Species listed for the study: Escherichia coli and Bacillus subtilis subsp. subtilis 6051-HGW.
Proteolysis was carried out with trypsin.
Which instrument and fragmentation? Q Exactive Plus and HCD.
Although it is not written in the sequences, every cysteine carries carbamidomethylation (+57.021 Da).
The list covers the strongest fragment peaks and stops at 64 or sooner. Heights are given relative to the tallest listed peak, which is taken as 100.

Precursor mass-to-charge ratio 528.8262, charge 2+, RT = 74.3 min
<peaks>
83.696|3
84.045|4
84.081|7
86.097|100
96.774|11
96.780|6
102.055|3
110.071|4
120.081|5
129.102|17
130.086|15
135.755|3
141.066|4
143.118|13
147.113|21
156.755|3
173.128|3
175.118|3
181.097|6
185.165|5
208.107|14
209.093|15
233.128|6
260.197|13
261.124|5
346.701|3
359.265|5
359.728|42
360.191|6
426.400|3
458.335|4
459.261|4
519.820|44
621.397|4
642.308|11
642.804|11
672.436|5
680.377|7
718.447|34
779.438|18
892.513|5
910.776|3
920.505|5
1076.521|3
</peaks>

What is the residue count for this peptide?
9 residues in total.

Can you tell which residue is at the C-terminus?
Residue: lysine (K).

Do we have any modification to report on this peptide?
No, none.

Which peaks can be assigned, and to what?
y1 +K at 147.113, y2 +I at 260.197, y3 +V at 359.265, y4 +V at 458.335, y5 +Y at 621.397, y6 +P at 718.447, y6²⁺ at 359.728, y1-H2O at 129.102, y1-NH3 at 130.086, b2-H2O at 208.107, b2-NH3 at 209.093, b6-H2O at 680.377, b7-H2O at 779.438, prec-H2O²⁺ at 519.820, int(PY-CO) at 233.128, int(PY) at 261.124, int(PYV) at 360.191, int(PYVV) at 459.261, imm Q-NH3 at 84.045, imm K-NH3 at 84.081, imm L/I at 86.097

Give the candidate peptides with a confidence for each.
* QPIPYVVIK 0.99

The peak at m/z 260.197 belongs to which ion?
The peak at m/z 260.197 is the ion y2, which here means the last 2 residues (IK), charge 1+.

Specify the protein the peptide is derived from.
Protein YmaB (ymaB, P50619, Bacillus subtilis), residues 61 to 69.